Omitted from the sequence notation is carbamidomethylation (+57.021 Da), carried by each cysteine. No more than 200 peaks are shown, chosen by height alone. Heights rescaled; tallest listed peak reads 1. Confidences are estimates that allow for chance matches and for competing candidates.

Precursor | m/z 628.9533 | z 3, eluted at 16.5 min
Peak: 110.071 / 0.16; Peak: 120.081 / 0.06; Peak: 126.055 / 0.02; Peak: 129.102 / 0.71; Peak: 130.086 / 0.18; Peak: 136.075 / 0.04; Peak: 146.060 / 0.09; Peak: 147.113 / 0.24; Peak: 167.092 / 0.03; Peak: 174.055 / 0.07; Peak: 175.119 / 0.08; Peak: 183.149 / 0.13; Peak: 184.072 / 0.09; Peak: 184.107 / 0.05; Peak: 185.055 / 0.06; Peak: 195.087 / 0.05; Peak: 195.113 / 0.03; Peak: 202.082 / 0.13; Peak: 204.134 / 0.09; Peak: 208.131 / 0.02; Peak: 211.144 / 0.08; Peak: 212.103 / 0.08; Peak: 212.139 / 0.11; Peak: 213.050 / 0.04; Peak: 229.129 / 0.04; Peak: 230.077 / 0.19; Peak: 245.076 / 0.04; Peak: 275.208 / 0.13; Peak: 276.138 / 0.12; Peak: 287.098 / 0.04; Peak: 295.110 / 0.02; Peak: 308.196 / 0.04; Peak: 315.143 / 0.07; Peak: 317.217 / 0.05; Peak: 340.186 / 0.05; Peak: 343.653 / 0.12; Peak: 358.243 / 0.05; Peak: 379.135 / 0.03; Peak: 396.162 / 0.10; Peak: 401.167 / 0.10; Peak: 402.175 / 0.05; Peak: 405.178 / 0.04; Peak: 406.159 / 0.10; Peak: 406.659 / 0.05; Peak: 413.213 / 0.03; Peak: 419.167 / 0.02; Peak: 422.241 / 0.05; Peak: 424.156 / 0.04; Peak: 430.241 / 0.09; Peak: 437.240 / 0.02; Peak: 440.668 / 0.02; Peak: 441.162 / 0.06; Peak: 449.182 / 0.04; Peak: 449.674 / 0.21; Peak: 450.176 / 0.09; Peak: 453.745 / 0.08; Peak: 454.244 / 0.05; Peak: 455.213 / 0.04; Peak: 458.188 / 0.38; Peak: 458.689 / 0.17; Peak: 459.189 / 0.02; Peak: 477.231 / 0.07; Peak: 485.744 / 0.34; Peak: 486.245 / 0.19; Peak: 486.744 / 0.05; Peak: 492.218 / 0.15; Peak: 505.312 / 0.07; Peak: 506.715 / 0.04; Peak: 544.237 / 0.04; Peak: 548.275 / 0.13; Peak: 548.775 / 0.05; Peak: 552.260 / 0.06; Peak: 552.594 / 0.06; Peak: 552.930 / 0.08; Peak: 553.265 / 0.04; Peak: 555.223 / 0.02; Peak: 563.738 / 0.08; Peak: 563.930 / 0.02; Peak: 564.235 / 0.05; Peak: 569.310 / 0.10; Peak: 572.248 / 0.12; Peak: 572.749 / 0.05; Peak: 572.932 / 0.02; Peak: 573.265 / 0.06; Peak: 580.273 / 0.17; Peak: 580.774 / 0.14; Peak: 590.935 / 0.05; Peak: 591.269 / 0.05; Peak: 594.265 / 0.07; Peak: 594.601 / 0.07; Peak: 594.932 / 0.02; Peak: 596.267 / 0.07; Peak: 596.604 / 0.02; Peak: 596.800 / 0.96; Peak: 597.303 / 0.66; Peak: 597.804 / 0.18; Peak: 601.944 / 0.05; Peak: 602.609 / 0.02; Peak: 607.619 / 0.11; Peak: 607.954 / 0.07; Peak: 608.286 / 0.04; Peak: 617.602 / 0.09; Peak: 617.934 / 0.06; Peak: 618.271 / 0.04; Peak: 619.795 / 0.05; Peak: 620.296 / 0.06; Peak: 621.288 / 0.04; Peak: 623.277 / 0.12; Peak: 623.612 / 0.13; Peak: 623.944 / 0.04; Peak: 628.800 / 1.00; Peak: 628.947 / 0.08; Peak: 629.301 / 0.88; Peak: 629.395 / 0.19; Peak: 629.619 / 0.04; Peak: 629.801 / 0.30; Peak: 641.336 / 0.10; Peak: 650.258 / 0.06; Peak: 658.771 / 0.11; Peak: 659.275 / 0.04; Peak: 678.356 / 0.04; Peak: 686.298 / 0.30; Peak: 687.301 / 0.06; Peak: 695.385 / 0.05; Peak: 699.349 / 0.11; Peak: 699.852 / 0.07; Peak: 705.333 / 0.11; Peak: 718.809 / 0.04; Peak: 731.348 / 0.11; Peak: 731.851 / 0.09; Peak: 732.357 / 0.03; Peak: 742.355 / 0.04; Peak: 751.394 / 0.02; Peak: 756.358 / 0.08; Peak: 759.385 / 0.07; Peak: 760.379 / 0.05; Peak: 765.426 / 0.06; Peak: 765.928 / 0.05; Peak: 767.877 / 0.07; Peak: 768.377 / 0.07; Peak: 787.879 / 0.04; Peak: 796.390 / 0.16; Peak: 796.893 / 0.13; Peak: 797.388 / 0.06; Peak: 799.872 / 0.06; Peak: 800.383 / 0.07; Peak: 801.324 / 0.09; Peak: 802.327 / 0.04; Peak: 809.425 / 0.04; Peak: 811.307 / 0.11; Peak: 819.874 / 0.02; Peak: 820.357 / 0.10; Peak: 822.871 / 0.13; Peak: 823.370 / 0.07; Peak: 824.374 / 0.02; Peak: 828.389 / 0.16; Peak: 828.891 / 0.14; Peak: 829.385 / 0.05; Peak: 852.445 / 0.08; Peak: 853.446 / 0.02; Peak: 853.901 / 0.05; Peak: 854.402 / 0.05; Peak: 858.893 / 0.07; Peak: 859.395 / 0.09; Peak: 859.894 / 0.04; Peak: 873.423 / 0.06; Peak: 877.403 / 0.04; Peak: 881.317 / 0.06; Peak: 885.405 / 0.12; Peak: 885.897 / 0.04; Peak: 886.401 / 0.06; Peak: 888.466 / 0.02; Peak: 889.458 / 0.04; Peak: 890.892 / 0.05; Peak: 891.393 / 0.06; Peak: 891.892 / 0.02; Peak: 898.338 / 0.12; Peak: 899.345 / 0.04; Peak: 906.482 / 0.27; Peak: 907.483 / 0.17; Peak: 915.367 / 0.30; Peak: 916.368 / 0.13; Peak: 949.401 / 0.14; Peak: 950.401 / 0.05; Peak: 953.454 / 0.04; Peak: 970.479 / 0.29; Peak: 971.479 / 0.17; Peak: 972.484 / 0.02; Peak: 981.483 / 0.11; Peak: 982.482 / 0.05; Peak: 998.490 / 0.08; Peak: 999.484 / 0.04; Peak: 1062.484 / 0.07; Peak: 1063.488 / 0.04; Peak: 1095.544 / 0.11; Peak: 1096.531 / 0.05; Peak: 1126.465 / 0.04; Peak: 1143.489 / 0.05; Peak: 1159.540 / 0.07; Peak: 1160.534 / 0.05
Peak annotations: 147.11 is y1+; 275.21 is y2+; 422.24 is y3+; 569.31 is y4+; 759.39 is y5+; 873.42 is y6+; 970.48 is y7+; 485.74 is y7++; 731.35 is y11++; 799.87 is y12++; 828.39 is y13++; 552.59 is y13+++; 590.94 is y14+++; 230.08 is b2+; 287.10 is b3+; 424.16 is b4+; 915.37 is b8+; 458.19 is b8++; 506.72 is b9++; 1126.47 is b10+; 563.74 is b10++; 658.77 is b11++; 129.10 is y1-H2O+; 130.09 is y1-NH3+; 358.24 is y3-CH4SO+; 505.31 is y4-CH4SO+; 695.39 is y5-CH4SO+; 742.36 is y5-NH3+; 809.43 is y6-CH4SO+; 906.48 is y7-CH4SO+; 953.45 is y7-NH3+; 453.75 is y7-CH4SO++; 477.23 is y7-NH3++; 699.35 is y11-CH4SO++; 767.88 is y12-CH4SO++; 796.39 is y13-CH4SO++; 819.87 is y13-NH3++; 213.05 is b2-NH3+; 898.34 is b8-NH3+; 449.18 is b8-H2O++; 449.67 is b8-NH3++; 555.22 is b10-NH3++; 650.26 is b11-NH3++; 202.08 is a2+; 396.16 is a4+; 607.62 is precursor-CH4SO+++; 623.28 is precursor-NH3+++; 628.95 is precursor+++; 402.18 is internal PNW(kyn); 492.22 is internal YRGD; 824.37 is internal PNW(kyn)FM(ox)K; 110.07 is Imm-H; 120.08 is Imm-F; 136.08 is Imm-Y; 450.18 is b8-NH3++ isotope; 454.24 is y7-CH4SO++ isotope; 458.69 is b8++ isotope; 459.19 is b8++ 2nd isotope; 486.25 is y7++ isotope; 486.74 is y7++ 2nd isotope; 552.93 is y13+++ isotope; 553.27 is y13+++ 2nd isotope; 564.24 is b10++ isotope; 591.27 is y14+++ isotope; 607.95 is precursor-CH4SO+++ isotope; 608.29 is precursor-CH4SO+++ 2nd isotope; 623.61 is precursor-NH3+++ isotope; 623.94 is precursor-NH3+++ 2nd isotope; 659.28 is b11++ isotope; 699.85 is y11-CH4SO++ isotope; 731.85 is y11++ isotope; 732.36 is y11++ 2nd isotope; 768.38 is y12-CH4SO++ isotope; 796.89 is y13-CH4SO++ isotope; 828.89 is y13++ isotope; 899.35 is b8-NH3+ isotope; 907.48 is y7-CH4SO+ isotope; 916.37 is b8+ isotope; 971.48 is y7+ isotope; 972.48 is y7+ 2nd isotope
Best hit: NDGHYRGDPNW(kyn)FM(ox)KK
Confidence: 90%
Mods: oxidation to kynurenine on W11 and oxidation on M13
Error: +0.4 ppm
Matched intensity: 43%
Bonds covered: 11 of 14
From protein: Transgelin (TAGLN, Q01995)
Taxon: Homo sapiens
Stretches of unproven order: Y5-D8

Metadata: The sample was taken from Homo sapiens. The sample: material: right atrium biopsy; clinical group: mitral valve regurgitation; fraction: 8. Protease for the digest: trypsin. Precursors were fragmented using HCD; instrument: Q Exactive.